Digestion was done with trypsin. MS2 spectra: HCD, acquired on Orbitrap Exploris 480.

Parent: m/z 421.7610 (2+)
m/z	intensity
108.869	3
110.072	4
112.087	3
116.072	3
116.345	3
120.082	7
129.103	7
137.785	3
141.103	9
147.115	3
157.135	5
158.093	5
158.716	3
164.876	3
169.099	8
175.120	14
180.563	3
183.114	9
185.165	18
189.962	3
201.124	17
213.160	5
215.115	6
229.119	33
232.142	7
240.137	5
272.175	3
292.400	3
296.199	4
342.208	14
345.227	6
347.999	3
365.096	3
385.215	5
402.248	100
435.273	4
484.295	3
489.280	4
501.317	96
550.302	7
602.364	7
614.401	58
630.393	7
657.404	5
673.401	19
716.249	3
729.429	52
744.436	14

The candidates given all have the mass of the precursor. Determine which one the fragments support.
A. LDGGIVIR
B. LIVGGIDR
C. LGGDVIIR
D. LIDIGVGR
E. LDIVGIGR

E

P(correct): 0.99
Peak assignments: 112.09 = imm R-NH3, 158.09 = y(1)-NH3, 175.12 = y(1), 185.17 = internal IV-CO, 201.12 = a(2), 213.16 = internal IV, 215.12 = y(2)-NH3, 229.12 = b(2), 232.14 = y(2), 342.21 = b(3), 345.23 = y(3), 402.25 = y(4), 484.30 = y(5)-NH3, 501.32 = y(5), 614.40 = y(6), 729.43 = y(7)